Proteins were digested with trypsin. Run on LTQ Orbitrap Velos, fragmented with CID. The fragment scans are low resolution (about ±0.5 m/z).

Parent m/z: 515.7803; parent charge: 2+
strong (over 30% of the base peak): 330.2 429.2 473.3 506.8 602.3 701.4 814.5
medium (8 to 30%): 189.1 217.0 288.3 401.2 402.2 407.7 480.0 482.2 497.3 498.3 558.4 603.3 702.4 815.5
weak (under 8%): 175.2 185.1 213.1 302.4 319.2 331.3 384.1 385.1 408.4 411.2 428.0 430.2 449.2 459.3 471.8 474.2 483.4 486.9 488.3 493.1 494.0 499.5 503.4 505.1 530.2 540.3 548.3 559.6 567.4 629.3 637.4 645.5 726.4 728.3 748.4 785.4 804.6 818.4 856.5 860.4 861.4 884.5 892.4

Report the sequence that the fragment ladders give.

The precursor's neutral mass is 1029.546 Da, given m/z 515.7803 and charge 2+.

Reading the y ions from the C-terminus, with water plus a proton (19.018) as the start:
y1 175.2: +156.2 = R
y2 288.3: +113.1 = L/I
y3 402.2: +113.9 = N
y4 473.3: +71.1 = A
y5 602.3: +129.0 = E
y6 701.4: +99.1 = V
y7 814.5: +113.1 = L/I
Last y ion to MH+: 216.1 = a gap consistent with D + T, or E + S

b series, read from the N-terminus, beginning at a proton (1.007):
b2 217.0: +216.0 = a gap consistent with D + T, or E + S
b3 330.2: +113.2 = L/I
b4 429.2: +99.0 = V
b5 558.4: +129.2 = E
b6 629.3: +70.9 = A
b8 856.5: +227.2 = a gap consistent with A + R, or K/Q + V, or L/I + N
What remains between the final b ion and the whole peptide (MH+, less water)? 156.0 = R

These steps get as far as [gap 216.0]LVEANLR, leaving the gaps open. Mass does not tell L from I, so L stands for either.

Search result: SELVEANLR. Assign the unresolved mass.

The gap of 216.0 is SE, calculated 216.075.
Peptide mass: 1029.545 Da (calculated).

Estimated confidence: 99%
Interpreted peaks: 175.2 is y1+, 189.1 is a2+, 217.0 is b2+, 288.3 is y2+, 330.2 is b3+, 401.2 is a4+, 402.2 is y3+, 407.7 is y7++, 411.2 is b4-H2O+, 429.2 is b4+, 430.2 is b4+ isotope, 473.3 is y4+, 474.2 is y4+ isotope, 506.8 is prec-H2O++, 540.3 is b5-H2O+, 558.4 is b5+, 602.3 is y5+, 603.3 is y5+ isotope, 629.3 is b6+, 701.4 is y6+, 702.4 is y6+ isotope, 726.4 is b7-NH3+, 814.5 is y7+, 815.5 is y7+ isotope, 856.5 is b8+